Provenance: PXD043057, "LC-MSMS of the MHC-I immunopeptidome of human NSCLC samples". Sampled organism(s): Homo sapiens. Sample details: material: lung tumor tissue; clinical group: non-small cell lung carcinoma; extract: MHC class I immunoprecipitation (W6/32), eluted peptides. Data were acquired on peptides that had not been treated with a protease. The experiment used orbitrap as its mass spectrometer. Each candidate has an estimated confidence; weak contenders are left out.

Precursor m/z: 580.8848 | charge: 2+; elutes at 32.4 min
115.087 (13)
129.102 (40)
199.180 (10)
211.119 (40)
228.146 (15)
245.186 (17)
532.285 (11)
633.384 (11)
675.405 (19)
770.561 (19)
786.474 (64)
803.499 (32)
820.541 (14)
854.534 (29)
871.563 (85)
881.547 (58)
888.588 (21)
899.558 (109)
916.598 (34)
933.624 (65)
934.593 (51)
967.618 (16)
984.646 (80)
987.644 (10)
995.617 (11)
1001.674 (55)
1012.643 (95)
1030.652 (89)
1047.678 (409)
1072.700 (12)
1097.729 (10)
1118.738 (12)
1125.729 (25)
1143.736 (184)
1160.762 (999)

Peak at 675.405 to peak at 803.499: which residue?
The separation is 128.094, consistent with lysine (K) at residue mass 128.095.

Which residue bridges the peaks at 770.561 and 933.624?
The residue matching the gap of 163.063 is tyrosine (Y), residue mass 163.063.

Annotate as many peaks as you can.
  211.119 b2-NH3
  228.146 b2
  245.186 y2
  675.405 b5
  770.561 y6
  786.474 b6-NH3
  803.499 b6
  899.558 b7-NH3
  933.624 y7
  1012.643 b8-NH3
  1072.700 y8-NH3
  1160.762 p

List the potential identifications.
- ARYKRKLLI (99%)

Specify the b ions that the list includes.
b2, b5 and b6.

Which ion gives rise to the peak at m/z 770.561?
m/z 770.561 is assigned as y6, that is, the last 6 residues (KRKLLI), charge 1+.

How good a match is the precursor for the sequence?
The mass error is -0.3 ppm, as the calculated m/z is 580.8849.